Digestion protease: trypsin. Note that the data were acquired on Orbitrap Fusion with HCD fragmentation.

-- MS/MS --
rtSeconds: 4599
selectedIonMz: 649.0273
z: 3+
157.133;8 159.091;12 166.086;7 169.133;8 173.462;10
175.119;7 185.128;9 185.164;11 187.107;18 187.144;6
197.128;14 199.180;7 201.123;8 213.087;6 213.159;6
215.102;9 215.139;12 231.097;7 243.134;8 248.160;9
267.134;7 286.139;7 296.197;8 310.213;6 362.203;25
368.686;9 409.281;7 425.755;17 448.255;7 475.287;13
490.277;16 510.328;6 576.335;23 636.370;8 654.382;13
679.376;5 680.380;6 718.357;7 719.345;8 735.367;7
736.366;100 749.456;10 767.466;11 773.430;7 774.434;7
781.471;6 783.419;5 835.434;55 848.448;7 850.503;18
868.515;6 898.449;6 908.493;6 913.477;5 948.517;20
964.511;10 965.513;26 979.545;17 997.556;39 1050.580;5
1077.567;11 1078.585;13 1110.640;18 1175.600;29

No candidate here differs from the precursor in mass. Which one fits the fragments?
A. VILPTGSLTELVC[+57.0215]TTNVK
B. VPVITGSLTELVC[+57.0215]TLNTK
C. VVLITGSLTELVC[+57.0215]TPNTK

Option B. Matched b and y ions: 2 for A, 18 for B and 2 for C.

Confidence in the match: 98%
Fragment matches: 248.16 -> y(2); 362.20 -> y(3); 475.29 -> y(4); 576.34 -> y(5); 736.37 -> y(6); 368.69 -> y(6)++; 835.43 -> y(7); 948.52 -> y(8); 1077.57 -> y(9); 197.13 -> b(2); 296.20 -> b(3); 409.28 -> b(4); 510.33 -> b(5); 654.38 -> b(7); 767.47 -> b(8); 868.52 -> b(9); 997.56 -> b(10); 1110.64 -> b(11); 718.36 -> y(6)-H2O; 719.35 -> y(6)-NH3; 636.37 -> b(7)-H2O; 749.46 -> b(8)-H2O; 850.50 -> b(9)-H2O; 979.55 -> b(10)-H2O; 169.13 -> a(2); 185.16 -> int(VI-CO); 187.14 -> int(IT-CO); 201.12 -> int(SL); 213.09 -> int(TE-H2O); 213.16 -> int(VI); 215.14 -> int(IT); 231.10 -> int(TE); 243.13 -> int(EL); 310.21 -> int(PVI)